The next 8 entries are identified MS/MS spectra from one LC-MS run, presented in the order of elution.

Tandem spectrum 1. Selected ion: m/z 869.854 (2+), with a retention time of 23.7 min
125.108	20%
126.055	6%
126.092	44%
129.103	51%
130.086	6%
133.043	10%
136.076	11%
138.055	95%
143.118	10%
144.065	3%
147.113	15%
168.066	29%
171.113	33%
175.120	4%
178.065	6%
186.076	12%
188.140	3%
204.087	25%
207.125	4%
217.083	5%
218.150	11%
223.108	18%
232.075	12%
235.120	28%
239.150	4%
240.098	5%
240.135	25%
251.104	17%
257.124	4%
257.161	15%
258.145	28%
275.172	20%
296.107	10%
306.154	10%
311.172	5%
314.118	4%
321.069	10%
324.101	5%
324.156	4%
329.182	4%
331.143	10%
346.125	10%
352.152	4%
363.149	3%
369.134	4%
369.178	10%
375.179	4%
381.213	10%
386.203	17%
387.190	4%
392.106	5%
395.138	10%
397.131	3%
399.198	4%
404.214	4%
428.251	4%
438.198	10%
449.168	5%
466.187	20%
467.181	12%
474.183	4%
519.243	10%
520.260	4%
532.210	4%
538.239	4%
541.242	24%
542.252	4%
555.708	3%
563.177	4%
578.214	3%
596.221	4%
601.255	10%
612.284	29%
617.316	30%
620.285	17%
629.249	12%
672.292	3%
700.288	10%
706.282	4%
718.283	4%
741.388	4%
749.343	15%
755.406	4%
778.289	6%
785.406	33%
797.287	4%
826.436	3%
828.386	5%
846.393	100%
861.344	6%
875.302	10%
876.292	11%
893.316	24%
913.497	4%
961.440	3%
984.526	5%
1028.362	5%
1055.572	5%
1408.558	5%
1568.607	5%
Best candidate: [Acetyl]-KC[Carbamidomethyl]C[Carbamidomethyl]ATDDPHAC[Carbamidomethyl]YAK (confidence 85%); or anything else (confidence 15%)
Monoisotopic mass: 1737.6909 Da | Backbone bonds with an ion: 10 of 13
Marked peaks:
129.103	y1-H2O+
130.086	y1-NH3+
133.043	immonium C(cam)
136.076	immonium Y
143.118	a1+
147.113	y1+
171.113	b1+
218.150	y2+
306.154	int(PHA)
314.118	b2-NH3+
331.143	b2+
369.134	int(HAC[Carbamidomethyl])
381.213	y3+
392.106	int(C[Carbamidomethyl]C[Carbamidomethyl]A)
395.138	int(AC[Carbamidomethyl]Y)
466.187	int(PHAC[Carbamidomethyl])
541.242	y4+
555.708	b9-NH3++
612.284	y5+
629.249	int(PHAC[Carbamidomethyl]Y)
700.288	int(PHAC[Carbamidomethyl]YA)
749.343	y6+
778.289	b6+
846.393	y7+
861.344	prec-NH3++
875.302	b7-H2O+
876.292	b7-NH3+
893.316	b7+
1408.558	y12+
1568.607	y13+

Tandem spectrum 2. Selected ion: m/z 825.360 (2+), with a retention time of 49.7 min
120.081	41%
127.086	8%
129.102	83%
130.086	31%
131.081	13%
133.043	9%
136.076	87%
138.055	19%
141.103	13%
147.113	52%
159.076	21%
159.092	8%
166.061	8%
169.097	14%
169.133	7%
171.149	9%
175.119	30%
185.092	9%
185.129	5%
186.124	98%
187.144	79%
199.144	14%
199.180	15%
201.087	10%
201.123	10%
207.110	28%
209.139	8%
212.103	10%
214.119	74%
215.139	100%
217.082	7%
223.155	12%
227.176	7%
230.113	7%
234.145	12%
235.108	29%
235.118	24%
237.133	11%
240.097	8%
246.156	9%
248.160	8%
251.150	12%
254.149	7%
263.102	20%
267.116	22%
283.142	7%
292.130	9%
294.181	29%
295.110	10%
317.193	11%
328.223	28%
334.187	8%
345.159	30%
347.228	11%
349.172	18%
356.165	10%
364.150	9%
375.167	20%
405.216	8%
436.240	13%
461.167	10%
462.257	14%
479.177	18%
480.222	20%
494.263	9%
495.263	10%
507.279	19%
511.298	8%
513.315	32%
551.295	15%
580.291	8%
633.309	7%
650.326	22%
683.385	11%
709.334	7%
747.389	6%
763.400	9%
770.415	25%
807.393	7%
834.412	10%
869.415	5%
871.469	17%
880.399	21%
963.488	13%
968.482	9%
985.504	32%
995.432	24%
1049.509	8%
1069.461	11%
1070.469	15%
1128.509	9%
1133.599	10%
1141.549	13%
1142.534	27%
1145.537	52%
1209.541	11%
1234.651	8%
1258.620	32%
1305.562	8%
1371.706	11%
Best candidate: NVMYFN[Deamidated]GNSDASTTK (confidence 90%)
Monoisotopic mass: 1648.7039 Da | Backbone bonds with an ion: 9 of 14
Marked peaks:
120.081	immonium F
129.102	y1-H2O+
130.086	y1-NH3+
136.076	immonium Y
147.113	y1+
186.124	a2+
214.119	b2+
248.160	y2+
345.159	b3+
436.240	y4+
507.279	y5+
709.334	y7+
880.399	y9+
995.432	y10+
1305.562	y12+

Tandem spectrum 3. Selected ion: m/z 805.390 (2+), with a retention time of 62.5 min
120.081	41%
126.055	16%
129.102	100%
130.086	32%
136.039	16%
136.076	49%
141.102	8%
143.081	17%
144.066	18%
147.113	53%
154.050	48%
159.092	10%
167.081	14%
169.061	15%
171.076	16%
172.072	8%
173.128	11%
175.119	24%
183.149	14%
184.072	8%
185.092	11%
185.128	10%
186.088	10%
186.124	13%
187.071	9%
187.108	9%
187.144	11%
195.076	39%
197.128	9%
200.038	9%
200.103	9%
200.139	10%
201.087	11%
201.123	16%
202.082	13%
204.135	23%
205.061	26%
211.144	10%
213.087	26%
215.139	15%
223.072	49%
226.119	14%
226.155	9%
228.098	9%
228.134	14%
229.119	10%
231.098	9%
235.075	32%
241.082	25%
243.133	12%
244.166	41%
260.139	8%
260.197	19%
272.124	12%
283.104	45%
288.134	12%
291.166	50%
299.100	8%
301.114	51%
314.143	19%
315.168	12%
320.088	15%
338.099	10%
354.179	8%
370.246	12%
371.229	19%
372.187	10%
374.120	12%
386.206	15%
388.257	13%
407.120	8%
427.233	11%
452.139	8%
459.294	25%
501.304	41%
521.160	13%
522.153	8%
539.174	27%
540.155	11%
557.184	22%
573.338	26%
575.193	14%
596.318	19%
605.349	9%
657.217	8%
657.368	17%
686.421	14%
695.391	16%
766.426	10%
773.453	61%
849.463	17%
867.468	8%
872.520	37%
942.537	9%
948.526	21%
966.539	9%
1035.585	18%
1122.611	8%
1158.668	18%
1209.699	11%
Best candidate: [Acetyl]-ESDNSYVSLNAQLK (confidence 85%); or anything else (confidence 15%)
Monoisotopic mass: 1608.7631 Da | Backbone bonds with an ion: 11 of 13
Marked peaks:
129.102	y1-H2O+
130.086	y1-NH3+
136.076	immonium Y
144.066	a1+
147.113	y1+
231.098	a2+
241.082	b2-H2O+
260.197	y2+
315.168	int(SLN)
370.246	y3-H2O+
371.229	y3-NH3+
374.120	b3+
386.206	int(SLNA)
388.257	y3+
427.233	int(LNAQ)
459.294	y4+
557.184	b5-H2O+
573.338	y5+
575.193	b5+
686.421	y6+
773.453	y7+
872.520	y8+
1035.585	y9+
1122.611	y10+

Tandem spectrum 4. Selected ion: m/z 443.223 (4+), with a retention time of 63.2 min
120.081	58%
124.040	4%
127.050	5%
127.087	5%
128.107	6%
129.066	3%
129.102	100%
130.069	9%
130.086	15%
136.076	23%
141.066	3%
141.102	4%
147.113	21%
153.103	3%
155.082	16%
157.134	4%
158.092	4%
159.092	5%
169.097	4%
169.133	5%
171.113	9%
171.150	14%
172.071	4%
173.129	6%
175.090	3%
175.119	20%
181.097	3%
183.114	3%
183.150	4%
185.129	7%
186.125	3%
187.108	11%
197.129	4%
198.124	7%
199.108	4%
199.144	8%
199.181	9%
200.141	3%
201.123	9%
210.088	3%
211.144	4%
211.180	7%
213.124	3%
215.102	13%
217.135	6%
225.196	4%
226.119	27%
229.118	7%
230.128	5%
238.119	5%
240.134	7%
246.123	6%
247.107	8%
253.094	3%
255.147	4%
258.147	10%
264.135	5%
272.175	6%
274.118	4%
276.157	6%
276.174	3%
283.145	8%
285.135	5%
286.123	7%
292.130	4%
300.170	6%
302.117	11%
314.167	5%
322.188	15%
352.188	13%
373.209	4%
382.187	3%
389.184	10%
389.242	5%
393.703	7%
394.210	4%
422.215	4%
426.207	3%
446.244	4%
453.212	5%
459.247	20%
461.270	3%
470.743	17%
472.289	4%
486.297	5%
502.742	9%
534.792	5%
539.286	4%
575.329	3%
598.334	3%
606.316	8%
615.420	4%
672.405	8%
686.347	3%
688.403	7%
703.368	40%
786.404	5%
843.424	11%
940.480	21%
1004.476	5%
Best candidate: TPQYFKPGM[Oxidation]PFHFR picked at isotope +1 (confidence 85%); or TPQYFKP[Oxidation]GMPFHFR picked at isotope +1 (confidence 10%)
Positional isomers that this scan does not fully resolve.
Monoisotopic mass: 1767.8555 Da | Backbone bonds with an ion: 7 of 13
Marked peaks, assuming the first:
120.081	immonium F
136.076	immonium Y
158.092	y1-NH3+
171.113	a2+
175.119	y1+
181.097	b2-H2O+
199.108	b2+
230.128	y3++
302.117	int(PGM[Oxidation])
322.188	y2+
352.188	y5++
382.187	int(PFH)
389.184	int(PQY)
459.247	y3+
470.743	y8-CH4SO++
502.742	y8++
606.316	y4+
686.347	y5-NH3+
703.368	y5+
786.404	y6-CH4SO+
843.424	y7-CH4SO+
940.480	y8-CH4SO+
1004.476	y8+

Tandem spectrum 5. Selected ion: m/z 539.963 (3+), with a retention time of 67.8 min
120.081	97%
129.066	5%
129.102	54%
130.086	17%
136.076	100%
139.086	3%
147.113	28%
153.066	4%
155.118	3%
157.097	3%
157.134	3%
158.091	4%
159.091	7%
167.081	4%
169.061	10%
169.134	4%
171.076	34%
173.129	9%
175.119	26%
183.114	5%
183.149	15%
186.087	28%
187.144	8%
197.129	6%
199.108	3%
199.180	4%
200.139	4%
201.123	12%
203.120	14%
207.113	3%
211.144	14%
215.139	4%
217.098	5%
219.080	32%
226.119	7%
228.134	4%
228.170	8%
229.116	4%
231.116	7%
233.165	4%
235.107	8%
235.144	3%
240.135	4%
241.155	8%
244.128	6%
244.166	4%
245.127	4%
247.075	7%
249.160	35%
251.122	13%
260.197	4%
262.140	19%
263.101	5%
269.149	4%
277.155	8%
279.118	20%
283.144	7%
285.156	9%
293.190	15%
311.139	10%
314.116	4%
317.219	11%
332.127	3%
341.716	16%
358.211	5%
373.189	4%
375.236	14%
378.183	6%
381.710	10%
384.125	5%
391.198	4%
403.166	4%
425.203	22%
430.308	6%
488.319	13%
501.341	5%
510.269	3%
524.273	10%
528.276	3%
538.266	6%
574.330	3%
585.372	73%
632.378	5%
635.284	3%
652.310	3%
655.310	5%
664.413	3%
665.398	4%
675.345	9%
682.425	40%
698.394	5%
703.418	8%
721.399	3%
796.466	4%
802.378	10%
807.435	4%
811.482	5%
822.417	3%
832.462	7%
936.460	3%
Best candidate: GQVKN[Deamidated]FFNPPIISR (confidence 98%)
Monoisotopic mass: 1616.8675 Da | Backbone bonds with an ion: 10 of 13
Marked peaks:
120.081	immonium F
158.091	a2+
169.061	b2-NH3+
175.119	y1+
186.087	b2+
245.127	y2-NH3+
285.156	b3+
293.190	y5++
341.716	y6++
358.211	y3-NH3+
375.236	y3+
391.198	int(KN[Deamidated]F)
488.319	y4+
510.269	b5-H2O+
528.276	b5+
538.266	int(KN[Deamidated]FF)
585.372	y5+
664.413	y6-H2O+
665.398	y6-NH3+
675.345	b6+
682.425	y6+
796.466	y7+
822.417	b7+
936.460	b8+

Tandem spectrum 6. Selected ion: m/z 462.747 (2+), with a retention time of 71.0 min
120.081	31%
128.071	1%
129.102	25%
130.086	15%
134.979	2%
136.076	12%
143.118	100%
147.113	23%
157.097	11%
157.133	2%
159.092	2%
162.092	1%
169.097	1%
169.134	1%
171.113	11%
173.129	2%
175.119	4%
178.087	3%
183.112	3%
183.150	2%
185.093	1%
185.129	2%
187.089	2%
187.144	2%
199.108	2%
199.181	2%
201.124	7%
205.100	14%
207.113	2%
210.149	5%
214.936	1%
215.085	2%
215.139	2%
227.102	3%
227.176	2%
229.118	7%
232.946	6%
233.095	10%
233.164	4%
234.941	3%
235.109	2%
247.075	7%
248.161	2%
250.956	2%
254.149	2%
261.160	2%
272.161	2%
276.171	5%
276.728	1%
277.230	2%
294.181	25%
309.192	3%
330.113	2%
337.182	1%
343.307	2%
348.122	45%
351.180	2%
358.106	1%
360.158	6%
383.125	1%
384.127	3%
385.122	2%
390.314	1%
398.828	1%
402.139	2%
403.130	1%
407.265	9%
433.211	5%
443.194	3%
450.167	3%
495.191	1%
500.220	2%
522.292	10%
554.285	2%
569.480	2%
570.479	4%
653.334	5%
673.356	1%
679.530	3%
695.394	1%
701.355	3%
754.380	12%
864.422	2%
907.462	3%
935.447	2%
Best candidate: GITMDLFK (confidence 99%)
Monoisotopic mass: 923.4786 Da | Backbone bonds with an ion: 6 of 7 | Peptide ends: one end was not made by the enzyme
Marked peaks:
120.081	immonium F
129.102	y1-H2O+
130.086	y1-NH3+
143.118	a2+
147.113	y1+
171.113	b2+
187.144	int(IT-CO)
201.124	int(DL-CO)
205.100	int(TM-CO)
215.085	int(TM-H2O)
215.139	int(IT)
229.118	int(DL)
233.095	int(TM)
233.164	int(LF-CO)
247.075	int(MD)
254.149	b3-H2O+
261.160	int(LF)
272.161	b3+
276.171	y2-H2O+
294.181	y2+
330.113	int(TMD-H2O)
348.122	int(TMD)
360.158	int(MDL)
407.265	y3+
500.220	b5-H2O+
522.292	y4+
653.334	y5+
754.380	y6+

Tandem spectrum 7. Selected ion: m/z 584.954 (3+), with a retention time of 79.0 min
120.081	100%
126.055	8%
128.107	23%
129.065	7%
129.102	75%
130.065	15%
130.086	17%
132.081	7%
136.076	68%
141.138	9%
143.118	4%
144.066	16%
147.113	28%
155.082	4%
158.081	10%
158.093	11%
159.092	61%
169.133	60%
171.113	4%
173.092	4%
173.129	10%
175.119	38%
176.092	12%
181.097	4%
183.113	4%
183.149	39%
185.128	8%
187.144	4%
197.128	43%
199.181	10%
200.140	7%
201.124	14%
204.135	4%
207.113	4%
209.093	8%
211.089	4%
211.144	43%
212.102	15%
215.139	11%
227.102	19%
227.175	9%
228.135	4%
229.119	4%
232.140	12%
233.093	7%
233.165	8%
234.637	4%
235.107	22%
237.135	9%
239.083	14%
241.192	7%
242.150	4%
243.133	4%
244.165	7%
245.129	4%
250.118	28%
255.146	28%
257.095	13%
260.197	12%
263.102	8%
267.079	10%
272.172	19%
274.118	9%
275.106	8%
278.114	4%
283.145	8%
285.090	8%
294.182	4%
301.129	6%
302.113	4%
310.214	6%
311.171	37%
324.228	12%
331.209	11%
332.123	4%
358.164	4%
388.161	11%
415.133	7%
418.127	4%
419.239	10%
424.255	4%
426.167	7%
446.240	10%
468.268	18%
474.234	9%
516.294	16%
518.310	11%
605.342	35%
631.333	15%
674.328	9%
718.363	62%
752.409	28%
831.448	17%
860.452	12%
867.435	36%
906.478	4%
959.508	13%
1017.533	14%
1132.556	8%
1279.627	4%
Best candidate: [Delta:H(2)C(2)]-VANYFDWISYHVGR (confidence 90%)
Monoisotopic mass: 1751.8420 Da | Backbone bonds with an ion: 12 of 13
Marked peaks:
120.081	immonium F
136.076	immonium Y
158.093	y1-NH3+
159.092	immonium W
169.133	a2+
175.119	y1+
197.128	b2+
232.140	y2+
234.637	y4++
311.171	b3+
331.209	y3+
388.161	int(SYH)
426.167	int(YFD)
446.240	a4+
468.268	y4+
474.234	b4+
631.333	y5+
718.363	y6+
831.448	y7+
1017.533	y8+
1132.556	y9+
1279.627	y10+

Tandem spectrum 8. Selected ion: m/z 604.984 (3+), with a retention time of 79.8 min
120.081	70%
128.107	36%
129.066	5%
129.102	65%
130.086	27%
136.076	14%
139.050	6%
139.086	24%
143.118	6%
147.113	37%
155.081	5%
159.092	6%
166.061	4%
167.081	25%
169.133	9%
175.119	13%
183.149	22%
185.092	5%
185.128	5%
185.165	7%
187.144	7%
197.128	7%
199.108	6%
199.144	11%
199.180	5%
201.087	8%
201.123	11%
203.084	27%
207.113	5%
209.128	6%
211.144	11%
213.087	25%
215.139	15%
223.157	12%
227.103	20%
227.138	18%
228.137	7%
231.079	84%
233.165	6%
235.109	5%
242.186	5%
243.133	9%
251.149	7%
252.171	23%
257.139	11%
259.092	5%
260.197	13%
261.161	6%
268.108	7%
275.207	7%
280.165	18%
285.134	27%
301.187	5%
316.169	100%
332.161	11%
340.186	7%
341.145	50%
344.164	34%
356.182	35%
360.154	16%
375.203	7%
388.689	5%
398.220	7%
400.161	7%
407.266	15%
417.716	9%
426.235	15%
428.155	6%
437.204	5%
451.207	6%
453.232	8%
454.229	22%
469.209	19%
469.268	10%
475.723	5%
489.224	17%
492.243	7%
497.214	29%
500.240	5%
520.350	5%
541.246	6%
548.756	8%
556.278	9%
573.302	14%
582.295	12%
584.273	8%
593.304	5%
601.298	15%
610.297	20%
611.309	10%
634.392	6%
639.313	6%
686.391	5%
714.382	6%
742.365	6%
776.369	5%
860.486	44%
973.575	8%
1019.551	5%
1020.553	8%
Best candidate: [Delta:H(2)C(2)]-M[Oxidation]GLPDFHIPENLFLK (confidence 90%)
Monoisotopic mass: 1811.9280 Da | Backbone bonds with an ion: 9 of 14
Marked peaks:
120.081	immonium F
129.102	y1-H2O+
130.086	y1-NH3+
147.113	y1+
167.081	b2-CH4SO+
203.084	a2+
231.079	b2+
242.186	y2-H2O+
260.197	y2+
280.165	b3-CH4SO+
316.169	a3+
340.186	int(IPE)
341.145	int(PEN)
344.164	b3+
360.154	int(PDF)
375.203	int(NLF)
398.220	int(FHI)
400.161	int(DFH)
407.266	y3+
454.229	int(IPEN)
492.243	b5-CH4SO+
497.214	int(PDFH)
520.350	y4+
601.298	int(PENLF)
610.297	int(PDFHI)
634.392	y5+
639.313	b6-CH4SO+
714.382	int(PENLFL)
776.369	b7-CH4SO+
860.486	y7+
973.575	y8+

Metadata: Protein digestion was performed with trypsin. Note that the instrument was Q Exactive.